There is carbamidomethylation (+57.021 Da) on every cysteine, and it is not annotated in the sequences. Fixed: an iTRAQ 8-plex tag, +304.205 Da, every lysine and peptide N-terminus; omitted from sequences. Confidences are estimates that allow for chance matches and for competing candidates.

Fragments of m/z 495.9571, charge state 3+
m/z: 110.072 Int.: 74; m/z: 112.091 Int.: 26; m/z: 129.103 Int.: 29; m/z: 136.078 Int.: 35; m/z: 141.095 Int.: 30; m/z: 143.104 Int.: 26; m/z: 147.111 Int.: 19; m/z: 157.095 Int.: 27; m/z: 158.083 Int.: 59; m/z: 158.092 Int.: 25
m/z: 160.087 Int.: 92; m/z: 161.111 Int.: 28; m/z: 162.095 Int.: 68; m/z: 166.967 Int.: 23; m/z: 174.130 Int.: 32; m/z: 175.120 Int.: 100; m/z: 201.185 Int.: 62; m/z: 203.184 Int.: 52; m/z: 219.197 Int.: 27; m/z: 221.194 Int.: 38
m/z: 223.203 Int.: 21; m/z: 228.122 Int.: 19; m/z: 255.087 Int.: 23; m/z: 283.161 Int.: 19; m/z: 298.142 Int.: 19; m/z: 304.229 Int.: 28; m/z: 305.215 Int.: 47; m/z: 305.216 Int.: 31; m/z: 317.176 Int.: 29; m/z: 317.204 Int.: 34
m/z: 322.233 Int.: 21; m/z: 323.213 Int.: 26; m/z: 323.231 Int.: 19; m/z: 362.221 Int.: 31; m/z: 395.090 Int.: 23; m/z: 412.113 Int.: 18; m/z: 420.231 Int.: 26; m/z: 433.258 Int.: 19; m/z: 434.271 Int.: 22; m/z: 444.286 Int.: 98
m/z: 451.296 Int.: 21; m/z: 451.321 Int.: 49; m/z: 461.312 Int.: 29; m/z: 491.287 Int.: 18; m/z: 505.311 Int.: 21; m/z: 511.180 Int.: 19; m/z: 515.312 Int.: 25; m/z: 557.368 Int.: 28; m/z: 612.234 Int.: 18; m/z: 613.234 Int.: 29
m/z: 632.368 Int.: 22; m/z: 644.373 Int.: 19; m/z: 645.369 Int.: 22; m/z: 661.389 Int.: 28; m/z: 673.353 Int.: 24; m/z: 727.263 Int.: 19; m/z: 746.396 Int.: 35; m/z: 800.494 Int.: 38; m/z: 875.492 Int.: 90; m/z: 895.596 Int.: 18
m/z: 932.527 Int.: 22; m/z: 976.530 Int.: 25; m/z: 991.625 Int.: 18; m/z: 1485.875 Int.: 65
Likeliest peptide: RLPELTPAER (confidence 0.90)
Modifications: only the fixed ones
Precursor mass error: -8.3 ppm
Cleavages seen: 3 of 9
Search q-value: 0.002
Source protein: UDP-glucose--hexose-1-phosphate uridylyltransferase (GALT, A0ABI7XJB3)
Species: Felis catus
Marked peaks:
175.12: y1
461.31: b1
800.49: b4
158.09: y1-NH3
557.37: b2-NH3
1485.88: precursor
305.22: whole tag

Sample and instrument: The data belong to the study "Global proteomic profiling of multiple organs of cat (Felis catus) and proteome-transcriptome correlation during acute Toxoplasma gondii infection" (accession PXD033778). The origin of the sample is Felis catus. Proteins were subjected to digestion with trypsin. Run on TripleTOF 5600.